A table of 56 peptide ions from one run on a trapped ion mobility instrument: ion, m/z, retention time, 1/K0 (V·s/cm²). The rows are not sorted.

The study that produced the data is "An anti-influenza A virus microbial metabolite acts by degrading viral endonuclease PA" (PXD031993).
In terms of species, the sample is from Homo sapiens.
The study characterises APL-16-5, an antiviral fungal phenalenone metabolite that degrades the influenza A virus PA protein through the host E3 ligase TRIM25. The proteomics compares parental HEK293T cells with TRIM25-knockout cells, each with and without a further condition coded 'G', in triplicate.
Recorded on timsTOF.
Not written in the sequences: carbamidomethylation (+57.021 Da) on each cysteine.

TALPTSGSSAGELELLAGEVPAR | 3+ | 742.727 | 69.3 min | 0.985
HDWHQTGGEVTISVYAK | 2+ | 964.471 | 32.0 min | 1.177
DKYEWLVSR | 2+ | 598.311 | 37.5 min | 0.905
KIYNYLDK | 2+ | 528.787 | 19.0 min | 0.881
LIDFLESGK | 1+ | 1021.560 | 53.0 min | 1.321
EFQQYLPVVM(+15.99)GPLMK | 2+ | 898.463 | 74.9 min | 1.139
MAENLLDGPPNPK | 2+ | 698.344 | 63.6 min | 0.989
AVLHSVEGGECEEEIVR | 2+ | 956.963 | 28.5 min | 1.167
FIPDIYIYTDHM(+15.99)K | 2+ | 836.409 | 55.4 min | 1.132
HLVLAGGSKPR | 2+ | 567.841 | 8.1 min | 0.968
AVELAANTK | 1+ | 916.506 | 12.7 min | 1.100
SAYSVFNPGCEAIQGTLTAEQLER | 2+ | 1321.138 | 69.9 min | 1.335
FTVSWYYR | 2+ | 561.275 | 54.3 min | 0.897
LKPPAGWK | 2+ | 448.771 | 18.9 min | 0.805
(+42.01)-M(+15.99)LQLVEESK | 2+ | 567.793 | 34.3 min | 0.901
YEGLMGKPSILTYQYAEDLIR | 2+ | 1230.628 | 75.3 min | 1.321
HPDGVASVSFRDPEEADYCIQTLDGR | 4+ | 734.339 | 49.9 min | 0.977
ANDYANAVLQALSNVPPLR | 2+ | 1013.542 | 87.4 min | 1.195
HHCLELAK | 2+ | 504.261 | 7.7 min | 0.872
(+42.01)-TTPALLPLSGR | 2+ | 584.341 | 67.3 min | 0.927
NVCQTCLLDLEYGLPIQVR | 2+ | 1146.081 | 81.0 min | 1.274
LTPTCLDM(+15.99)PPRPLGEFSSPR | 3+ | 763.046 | 50.8 min | 0.942
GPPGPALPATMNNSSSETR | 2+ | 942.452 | 32.3 min | 1.119
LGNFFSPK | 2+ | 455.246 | 39.7 min | 0.798
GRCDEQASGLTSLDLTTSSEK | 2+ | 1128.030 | 37.0 min | 1.234
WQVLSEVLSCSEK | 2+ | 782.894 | 64.0 min | 1.054
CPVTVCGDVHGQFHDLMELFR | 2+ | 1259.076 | 73.2 min | 1.297
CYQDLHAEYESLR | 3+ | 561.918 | 32.0 min | 0.815
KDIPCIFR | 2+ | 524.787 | 32.7 min | 0.860
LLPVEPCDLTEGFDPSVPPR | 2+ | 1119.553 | 74.8 min | 1.233
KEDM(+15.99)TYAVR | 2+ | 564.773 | 7.7 min | 0.894
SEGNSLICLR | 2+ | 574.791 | 37.0 min | 0.916
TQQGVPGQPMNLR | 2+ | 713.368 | 27.2 min | 0.987
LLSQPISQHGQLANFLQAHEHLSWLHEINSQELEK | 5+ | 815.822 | 66.4 min | 1.023
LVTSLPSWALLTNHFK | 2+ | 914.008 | 75.8 min | 1.256
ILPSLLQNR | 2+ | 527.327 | 45.5 min | 0.878
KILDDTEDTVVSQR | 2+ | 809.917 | 24.9 min | 1.066
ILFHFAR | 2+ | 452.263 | 38.1 min | 0.835
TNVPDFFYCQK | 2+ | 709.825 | 51.8 min | 0.979
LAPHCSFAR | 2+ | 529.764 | 10.7 min | 0.885
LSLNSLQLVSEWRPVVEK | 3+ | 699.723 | 75.6 min | 0.972
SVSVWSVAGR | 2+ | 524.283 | 40.3 min | 0.837
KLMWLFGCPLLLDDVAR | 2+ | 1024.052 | 85.2 min | 1.214
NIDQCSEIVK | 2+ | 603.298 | 19.2 min | 0.924
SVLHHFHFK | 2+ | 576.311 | 14.1 min | 0.929
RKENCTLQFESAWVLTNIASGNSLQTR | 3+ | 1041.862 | 70.3 min | 1.102
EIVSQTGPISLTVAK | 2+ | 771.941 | 49.8 min | 1.042
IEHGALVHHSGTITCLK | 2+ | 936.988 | 15.0 min | 1.218
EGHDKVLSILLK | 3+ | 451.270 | 30.9 min | 0.824
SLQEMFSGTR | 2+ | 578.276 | 39.9 min | 0.875
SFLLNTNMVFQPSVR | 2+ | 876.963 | 74.8 min | 1.149
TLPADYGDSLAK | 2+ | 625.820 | 31.6 min | 0.950
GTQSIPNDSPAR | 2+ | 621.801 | 11.2 min | 0.907
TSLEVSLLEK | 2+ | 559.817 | 49.1 min | 0.884
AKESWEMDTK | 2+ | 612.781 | 14.1 min | 0.923
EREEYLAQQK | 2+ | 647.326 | 8.7 min | 0.945